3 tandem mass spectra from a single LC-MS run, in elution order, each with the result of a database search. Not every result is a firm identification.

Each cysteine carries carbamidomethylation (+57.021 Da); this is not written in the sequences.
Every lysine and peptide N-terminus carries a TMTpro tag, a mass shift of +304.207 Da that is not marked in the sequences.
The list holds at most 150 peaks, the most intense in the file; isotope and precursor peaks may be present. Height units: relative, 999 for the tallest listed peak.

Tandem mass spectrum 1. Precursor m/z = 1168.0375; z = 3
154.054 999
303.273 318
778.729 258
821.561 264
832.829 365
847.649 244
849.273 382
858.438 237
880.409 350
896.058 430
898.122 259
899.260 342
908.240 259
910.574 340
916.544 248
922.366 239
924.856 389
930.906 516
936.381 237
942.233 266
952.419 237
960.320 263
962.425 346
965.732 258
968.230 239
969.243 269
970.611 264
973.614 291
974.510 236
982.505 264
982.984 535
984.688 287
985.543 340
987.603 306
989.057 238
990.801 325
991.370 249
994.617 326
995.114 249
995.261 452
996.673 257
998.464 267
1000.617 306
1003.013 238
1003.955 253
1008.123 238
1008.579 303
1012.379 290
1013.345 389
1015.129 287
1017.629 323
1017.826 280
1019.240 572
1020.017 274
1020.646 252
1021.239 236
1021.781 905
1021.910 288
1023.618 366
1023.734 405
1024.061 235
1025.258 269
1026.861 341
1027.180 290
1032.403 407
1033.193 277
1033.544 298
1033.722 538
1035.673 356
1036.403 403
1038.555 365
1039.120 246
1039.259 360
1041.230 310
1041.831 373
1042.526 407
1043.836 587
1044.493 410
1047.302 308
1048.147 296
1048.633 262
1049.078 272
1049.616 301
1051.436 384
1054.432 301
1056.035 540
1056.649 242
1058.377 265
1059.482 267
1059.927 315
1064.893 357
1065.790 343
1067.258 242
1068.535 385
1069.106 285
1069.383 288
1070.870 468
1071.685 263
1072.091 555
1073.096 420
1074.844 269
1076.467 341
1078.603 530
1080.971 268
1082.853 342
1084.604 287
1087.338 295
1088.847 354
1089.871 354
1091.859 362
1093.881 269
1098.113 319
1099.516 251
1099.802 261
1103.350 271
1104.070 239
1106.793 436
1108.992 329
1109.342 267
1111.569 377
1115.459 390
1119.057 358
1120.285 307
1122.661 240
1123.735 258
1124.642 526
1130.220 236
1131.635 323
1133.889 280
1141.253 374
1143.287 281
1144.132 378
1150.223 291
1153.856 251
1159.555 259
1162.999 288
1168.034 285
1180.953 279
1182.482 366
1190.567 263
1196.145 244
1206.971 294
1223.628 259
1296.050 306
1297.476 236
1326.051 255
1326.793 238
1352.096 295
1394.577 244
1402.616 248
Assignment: not identified

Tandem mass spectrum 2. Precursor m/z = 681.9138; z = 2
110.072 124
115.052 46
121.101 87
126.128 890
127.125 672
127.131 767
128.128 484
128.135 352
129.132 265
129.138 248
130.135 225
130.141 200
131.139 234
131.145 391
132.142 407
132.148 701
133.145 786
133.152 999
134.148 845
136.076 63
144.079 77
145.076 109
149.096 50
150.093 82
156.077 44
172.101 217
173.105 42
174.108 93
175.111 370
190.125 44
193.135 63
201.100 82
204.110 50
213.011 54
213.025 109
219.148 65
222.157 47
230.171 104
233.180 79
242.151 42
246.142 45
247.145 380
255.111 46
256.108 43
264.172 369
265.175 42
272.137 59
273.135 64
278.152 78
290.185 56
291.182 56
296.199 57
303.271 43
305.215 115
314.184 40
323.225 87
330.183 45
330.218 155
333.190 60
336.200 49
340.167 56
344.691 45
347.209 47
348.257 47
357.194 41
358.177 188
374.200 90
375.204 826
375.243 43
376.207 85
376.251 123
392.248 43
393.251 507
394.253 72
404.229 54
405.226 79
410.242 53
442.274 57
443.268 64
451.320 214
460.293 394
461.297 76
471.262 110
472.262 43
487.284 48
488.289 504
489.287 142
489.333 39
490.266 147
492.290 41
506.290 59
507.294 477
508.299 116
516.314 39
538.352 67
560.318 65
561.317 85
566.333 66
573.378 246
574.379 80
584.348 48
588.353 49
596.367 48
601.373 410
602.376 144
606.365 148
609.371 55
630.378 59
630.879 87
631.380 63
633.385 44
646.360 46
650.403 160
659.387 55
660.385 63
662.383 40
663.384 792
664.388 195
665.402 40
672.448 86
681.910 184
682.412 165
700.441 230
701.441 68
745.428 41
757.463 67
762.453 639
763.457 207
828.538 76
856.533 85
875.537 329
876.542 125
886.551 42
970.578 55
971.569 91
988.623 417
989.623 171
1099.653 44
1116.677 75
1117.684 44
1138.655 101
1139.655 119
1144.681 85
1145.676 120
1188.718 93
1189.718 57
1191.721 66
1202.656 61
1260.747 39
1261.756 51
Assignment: unknown

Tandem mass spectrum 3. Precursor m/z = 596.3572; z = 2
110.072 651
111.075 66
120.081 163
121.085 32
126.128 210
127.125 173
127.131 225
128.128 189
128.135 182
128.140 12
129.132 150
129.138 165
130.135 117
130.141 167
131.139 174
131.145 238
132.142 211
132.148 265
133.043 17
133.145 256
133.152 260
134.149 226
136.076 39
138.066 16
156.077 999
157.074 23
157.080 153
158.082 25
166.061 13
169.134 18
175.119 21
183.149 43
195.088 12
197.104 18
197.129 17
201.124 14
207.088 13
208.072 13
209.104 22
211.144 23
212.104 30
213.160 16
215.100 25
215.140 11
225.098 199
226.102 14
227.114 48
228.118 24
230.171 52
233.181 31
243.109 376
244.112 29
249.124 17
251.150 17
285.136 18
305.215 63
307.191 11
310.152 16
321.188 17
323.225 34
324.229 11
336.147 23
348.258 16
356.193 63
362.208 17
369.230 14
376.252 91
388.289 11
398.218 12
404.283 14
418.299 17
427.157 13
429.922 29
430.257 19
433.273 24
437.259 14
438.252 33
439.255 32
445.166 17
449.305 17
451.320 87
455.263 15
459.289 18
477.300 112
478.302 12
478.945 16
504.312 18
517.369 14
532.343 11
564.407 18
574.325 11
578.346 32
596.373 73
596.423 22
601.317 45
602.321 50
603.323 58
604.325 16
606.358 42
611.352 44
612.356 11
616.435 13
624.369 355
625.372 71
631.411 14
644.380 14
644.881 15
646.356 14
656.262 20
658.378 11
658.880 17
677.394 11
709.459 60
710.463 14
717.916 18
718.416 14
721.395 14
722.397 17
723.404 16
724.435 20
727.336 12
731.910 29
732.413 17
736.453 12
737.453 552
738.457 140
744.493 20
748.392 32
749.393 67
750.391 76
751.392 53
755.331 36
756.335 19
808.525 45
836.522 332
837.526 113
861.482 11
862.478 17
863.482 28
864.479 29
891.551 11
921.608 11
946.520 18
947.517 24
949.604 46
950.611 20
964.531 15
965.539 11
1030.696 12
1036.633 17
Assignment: unknown

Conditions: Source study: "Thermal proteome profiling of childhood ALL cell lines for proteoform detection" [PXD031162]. The specimen is from Homo sapiens. Peptides were generated by digestion with trypsin. Run on Q Exactive HF, fragmented with HCD.